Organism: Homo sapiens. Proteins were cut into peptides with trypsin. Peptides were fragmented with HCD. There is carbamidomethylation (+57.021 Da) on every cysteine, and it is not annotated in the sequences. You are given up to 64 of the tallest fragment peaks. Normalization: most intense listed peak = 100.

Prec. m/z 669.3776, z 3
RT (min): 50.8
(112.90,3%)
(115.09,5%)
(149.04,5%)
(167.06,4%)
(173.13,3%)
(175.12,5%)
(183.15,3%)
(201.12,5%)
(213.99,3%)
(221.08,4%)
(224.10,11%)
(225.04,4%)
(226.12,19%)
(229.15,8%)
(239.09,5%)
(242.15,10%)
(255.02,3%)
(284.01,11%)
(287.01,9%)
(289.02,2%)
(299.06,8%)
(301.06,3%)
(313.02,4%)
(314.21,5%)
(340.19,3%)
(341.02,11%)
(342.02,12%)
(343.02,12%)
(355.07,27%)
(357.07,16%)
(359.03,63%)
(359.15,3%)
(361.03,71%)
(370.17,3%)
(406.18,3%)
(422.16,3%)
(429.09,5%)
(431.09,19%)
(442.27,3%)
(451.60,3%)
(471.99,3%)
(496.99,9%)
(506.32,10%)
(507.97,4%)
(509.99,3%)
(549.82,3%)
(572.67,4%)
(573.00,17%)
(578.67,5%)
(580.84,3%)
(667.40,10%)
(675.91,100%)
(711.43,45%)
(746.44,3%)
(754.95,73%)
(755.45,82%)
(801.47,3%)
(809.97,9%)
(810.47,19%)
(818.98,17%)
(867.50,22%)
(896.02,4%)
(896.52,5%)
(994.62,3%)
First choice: AGSGPQSAPLEVNLAILGRR
How sure: 90%
Precursor error: +2.0 ppm | Backbone bonds with an ion: 8 of 19 | Protein match: Ras-like protein family member 12 (RASL12, Q9NYN1) | Residues: 10-29 | Measured neutral mass: 2005.111 Da
Fragment annotation: 175.12 is y1, 340.19 is int(PLE), 370.17 is b5, 506.32 is y9^2+, 667.40 is y12-NH3^2+, 675.91 is y12^2+, 711.43 is y13^2+, 746.44 is y14-NH3^2+, 754.95 is y14^2+, 755.45 is y14^2+ isotope, 809.97 is y15-H2O^2+, 810.47 is y15-NH3^2+, 818.98 is y15^2+, 867.50 is y16^2+, 896.02 is y17^2+, 896.52 is y17^2+ isotope, 994.62 is y9-NH3